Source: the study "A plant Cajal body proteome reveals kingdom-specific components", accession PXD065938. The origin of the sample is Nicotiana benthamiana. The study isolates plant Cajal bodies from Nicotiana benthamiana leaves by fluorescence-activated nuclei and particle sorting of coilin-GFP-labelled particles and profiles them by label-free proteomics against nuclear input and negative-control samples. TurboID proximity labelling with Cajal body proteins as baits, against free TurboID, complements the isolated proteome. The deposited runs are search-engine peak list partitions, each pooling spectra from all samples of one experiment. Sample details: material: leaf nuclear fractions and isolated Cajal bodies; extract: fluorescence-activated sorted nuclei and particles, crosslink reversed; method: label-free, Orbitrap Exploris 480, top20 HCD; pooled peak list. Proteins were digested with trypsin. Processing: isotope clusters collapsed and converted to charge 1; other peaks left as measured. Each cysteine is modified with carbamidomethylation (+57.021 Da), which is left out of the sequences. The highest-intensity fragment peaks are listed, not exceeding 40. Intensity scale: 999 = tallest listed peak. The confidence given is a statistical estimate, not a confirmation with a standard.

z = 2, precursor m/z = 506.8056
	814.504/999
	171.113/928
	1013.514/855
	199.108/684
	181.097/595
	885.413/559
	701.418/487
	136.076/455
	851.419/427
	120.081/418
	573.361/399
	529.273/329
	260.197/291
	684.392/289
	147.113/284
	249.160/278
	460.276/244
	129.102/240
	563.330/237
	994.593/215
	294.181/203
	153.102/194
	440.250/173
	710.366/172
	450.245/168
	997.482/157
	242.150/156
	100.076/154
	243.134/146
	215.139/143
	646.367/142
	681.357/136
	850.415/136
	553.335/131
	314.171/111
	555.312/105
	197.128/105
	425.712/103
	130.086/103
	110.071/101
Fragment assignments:
147.113 → y(1) +K
260.197 → y(2) +I
460.276 → y(4) +AE
573.361 → y(5) +L
701.418 → y(6) +Q
814.504 → y(7) +L
199.108 → b(2) +(+26)-AT
440.250 → b(4) +LQ
553.335 → b(5) +L
129.102 → y(1)-H2O
130.086 → y(1)-NH3
684.392 → y(6)-NH3
181.097 → b(2)-H2O
294.181 → b(3)-H2O
171.113 → a(2)
197.128 → int. TL-H2O
215.139 → int. TL
242.150 → int. LQ
243.134 → int. EI
314.171 → int. LAE
Plausible peptides: {"(+26)-ATLQLAEIK": "fairly high, 85%"}
Modified residues: an acetaldehyde adduct on the N-terminus; Mass error: +0.2 ppm; Explained intensity: 56%; Neutral mass: 1011.597 Da; Order taken from the database: A1-T2, A6-E7